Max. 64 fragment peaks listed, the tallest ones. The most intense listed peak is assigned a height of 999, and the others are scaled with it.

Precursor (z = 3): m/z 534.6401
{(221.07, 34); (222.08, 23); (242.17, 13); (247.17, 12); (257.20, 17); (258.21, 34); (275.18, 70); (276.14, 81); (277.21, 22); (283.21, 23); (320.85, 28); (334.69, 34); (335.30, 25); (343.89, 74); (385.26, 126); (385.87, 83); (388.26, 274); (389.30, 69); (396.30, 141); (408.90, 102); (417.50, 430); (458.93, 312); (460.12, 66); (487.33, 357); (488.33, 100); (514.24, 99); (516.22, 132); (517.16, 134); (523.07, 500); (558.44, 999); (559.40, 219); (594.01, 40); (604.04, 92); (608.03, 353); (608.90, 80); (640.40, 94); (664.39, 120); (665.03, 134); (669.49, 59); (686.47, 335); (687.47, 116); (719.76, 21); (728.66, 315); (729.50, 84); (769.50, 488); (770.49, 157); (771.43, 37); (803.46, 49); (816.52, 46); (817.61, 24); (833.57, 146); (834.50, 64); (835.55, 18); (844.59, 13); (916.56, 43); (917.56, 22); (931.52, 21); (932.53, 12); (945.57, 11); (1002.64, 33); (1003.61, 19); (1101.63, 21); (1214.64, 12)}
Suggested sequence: (+57.02)-KPIPFEFQAVIQK
Match confidence: toss-up
Close rivals: K(+57.02)PIPFEFQAVIQK [long shot]
Localization is not certain.
Precursor neutral mass: 1600.898 Da
Identified fragments, taking the likeliest candidate:
257.20 y(2)-H2O
258.21 y(2)-NH3
275.18 y(2)
283.21 b(2)
320.85 b(5)^2
343.89 y(6)^2
385.26 b(6)^2
388.26 y(3)
389.30 y(3) M+1
396.30 b(3)
417.50 y(7)^2
458.93 b(7)^2
487.33 y(4)
488.33 y(4) M+1
514.24 b(8)-H2O^2 or b(8)-NH3^2
523.07 b(8)^2
558.44 y(5)
559.40 y(5) M+1
604.04 y(10)^2
608.03 b(10)^2
640.40 b(5)
664.39 b(11)^2
669.49 y(6)-NH3
686.47 y(6)
687.47 y(6) M+1
728.66 b(12)^2
769.50 b(6)
770.49 b(6) M+1
816.52 y(7)-NH3
817.61 y(7)-NH3 M+1
833.57 y(7)
834.50 y(7) M+1
916.56 b(7)
917.56 b(7) M+1
1214.64 b(10)

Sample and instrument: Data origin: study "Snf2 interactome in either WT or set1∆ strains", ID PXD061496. Organism of origin: Saccharomyces cerevisiae. Conditions of this sample: material: Snf2-GFP affinity purification; extract: GFP nanobody pull-down, in-gel trypsin digest. The digestion used trypsin. The instrument in this experiment was Orbitrap Fusion. Expect fragment mass errors of up to 0.5 m/z.